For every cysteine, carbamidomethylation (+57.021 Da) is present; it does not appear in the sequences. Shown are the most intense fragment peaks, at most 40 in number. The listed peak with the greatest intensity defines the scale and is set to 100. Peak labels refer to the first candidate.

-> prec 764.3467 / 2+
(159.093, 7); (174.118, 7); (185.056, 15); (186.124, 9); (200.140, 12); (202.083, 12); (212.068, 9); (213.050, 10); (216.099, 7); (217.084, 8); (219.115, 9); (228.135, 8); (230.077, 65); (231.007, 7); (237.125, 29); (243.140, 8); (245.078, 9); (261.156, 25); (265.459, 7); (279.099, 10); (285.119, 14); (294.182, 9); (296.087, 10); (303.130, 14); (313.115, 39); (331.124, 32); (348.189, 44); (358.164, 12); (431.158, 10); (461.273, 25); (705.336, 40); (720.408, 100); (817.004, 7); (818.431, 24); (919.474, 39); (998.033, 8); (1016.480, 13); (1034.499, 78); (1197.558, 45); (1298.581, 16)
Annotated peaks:
1034.499,y9
230.077,b2
1197.558,y10
348.189,y3
705.336,y6
919.474,y8
313.115,b3-H2O
331.124,b3
261.156,y2
461.273,y4
818.431,y7
303.130,a3
1016.480,y9-H2O
202.083,a2
213.050,b2-NH3
279.099,int YD
212.068,b2-H2O
245.078,int DE
216.099,int NT
Candidate sequences:
1. DNTYDTLDELSNK (99%)
Molecular formula: C63H98N16O28
Calculated monoisotopic mass: 1526.6736 Da
Precursor mass error: +3.4 ppm
Backbone bonds with an ion: 9 of 12
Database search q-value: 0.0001
Precursor neutral mass: 1526.679 Da
Residues the ladder does not order: D1-N2, D8-E9, N12-K13

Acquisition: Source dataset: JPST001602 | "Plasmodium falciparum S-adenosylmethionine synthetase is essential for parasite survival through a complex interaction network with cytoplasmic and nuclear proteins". Experimental condition: organism: Plasmodium falciparum; strain: NF54; extract: streptavidin pull-down of biotinylated proteins; method: nanoLC-MS/MS Orbitrap Exploris 480 DDA positive mode. The protein sample was treated with trypsin for digestion. Fragmentation | HCD.